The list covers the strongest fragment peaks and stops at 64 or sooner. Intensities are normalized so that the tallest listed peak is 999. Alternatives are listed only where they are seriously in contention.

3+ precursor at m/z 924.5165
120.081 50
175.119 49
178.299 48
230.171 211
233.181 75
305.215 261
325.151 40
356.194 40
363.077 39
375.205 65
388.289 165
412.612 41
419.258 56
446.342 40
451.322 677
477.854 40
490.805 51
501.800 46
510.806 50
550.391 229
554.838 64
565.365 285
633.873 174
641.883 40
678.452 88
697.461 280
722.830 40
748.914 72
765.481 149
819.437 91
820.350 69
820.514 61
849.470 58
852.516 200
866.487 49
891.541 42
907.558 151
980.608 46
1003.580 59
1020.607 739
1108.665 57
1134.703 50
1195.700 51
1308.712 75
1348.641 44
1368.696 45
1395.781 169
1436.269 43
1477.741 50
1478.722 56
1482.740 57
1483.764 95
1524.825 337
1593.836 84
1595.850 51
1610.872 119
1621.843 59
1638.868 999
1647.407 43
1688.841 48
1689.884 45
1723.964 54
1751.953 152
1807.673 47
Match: [TMTpro]-NK[TMTpro]EQSAEENIPASSLNK[TMTpro] (99%)
PTMs: a TMTpro tag on the N-terminus, a TMTpro tag on K2 and a TMTpro tag on K17
Molecular formula: C100[13C]21H202N26[15N]6O40
Precursor error: -0.2 ppm
Intensity explained: 63%
From protein: Integrator complex subunit 6 (Ints6, Q6PCM2)
Taxon: Mus musculus
Observed mass: 2770.528 Da
Stretches of unproven order: K2-E3, P11-A12
Interpreted peaks:
120.081 50 ?
175.119 49 ?
178.299 48 ?
230.171 211 ?
233.181 75 ?
305.215 261 intact tag
325.151 40 ?
356.194 40 ?
363.077 39 ?
375.205 65 ?
388.289 165 ?
412.612 41 ?
419.258 56 b1
446.342 40 ?
451.322 677 y1
477.854 40 ?
490.805 51 b3(2+)
501.800 46 y7-H2O(2+)
510.806 50 y7(2+)
550.391 229 ?
554.838 64 b4(2+)
565.365 285 y2
633.873 174 b6(2+)
641.883 40 ?
678.452 88 y3
697.461 280 ?
722.830 40 ?
748.914 72 ?
765.481 149 y4
819.437 91 ?
820.350 69 ?
820.514 61 ?
849.470 58 ?
852.516 200 y5
866.487 49 ?
891.541 42 ?
907.558 151 ?
980.608 46 b3
1003.580 59 y7-NH3
1020.607 739 y7
1108.665 57 b4
1134.703 50 ?
1195.700 51 b5
1308.712 75 ?
1348.641 44 ?
1368.696 45 ?
1395.781 169 b7
1436.269 43 ?
1477.741 50 ?
1478.722 56 ?
1482.740 57 ?
1483.764 95 ?
1524.825 337 b8
1593.836 84 ?
1595.850 51 ?
1610.872 119 a9
1621.843 59 b9-NH3
1638.868 999 b9
1647.407 43 ?
1688.841 48 ?
1689.884 45 ?
1723.964 54 a10
1751.953 152 b10
1807.673 47 ?

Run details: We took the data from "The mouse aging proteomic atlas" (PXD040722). The sample was obtained from Mus musculus. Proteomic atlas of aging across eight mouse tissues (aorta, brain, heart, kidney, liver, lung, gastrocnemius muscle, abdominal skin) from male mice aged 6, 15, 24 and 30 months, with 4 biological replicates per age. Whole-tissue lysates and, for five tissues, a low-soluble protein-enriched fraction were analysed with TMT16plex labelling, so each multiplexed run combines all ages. Experimental condition: strain: C57BL/6J; genotype: wild type; mixed in run: ages 6, 15, 24 and 30 months. The digestion used trypsin. Mass spectrometer: Orbitrap Fusion Lumos.